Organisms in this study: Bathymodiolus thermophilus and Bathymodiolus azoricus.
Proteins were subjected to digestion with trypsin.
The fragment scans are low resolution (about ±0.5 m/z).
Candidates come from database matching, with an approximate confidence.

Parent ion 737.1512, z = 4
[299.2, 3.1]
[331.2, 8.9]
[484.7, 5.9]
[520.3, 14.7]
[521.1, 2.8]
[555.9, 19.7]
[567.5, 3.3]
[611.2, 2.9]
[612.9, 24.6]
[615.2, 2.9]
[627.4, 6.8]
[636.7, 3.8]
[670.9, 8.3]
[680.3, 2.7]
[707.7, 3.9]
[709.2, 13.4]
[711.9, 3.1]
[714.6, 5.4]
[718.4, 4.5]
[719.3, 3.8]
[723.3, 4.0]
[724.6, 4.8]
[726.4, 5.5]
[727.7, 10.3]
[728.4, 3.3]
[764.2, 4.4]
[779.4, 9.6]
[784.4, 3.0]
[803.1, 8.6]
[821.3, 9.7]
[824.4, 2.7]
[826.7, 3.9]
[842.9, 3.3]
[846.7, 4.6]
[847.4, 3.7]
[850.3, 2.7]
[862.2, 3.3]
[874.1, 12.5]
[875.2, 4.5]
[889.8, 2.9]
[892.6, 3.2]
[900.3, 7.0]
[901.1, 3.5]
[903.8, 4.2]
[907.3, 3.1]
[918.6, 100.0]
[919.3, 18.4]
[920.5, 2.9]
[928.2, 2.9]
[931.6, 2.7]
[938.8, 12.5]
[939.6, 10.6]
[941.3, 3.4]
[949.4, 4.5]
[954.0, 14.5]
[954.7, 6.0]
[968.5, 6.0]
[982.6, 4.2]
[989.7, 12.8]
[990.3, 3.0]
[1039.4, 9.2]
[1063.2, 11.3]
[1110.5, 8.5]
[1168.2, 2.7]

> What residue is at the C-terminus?
R, that is, arginine.

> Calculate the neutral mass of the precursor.
Evaluating 4 × (m/z − 1.00728) gives 2944.576 Da.

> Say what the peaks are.
670.9  y13^2
727.7  y14^2
918.6  y18^2
612.9  y18^3
954.0  y19^2
1063.2  y21^2
709.2  y21^3
1168.2  y23^2
779.4  y23^3
874.1  y27^3
821.3  b8
1039.4  b10
520.3  b10^2
555.9  b11^2
989.7  y20^2 or b20^2
1110.5  b11 or y22-H2O^2

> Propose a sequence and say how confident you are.
YYAAAAPIFAAPDAVLSDLGLLLDGKPGR - 99%

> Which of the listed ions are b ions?
b8, b10 and b11.

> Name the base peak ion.
m/z 918.6: y18^2, the last 18 residues (PDAVLSDLGLLLDGKPGR), charge 2+.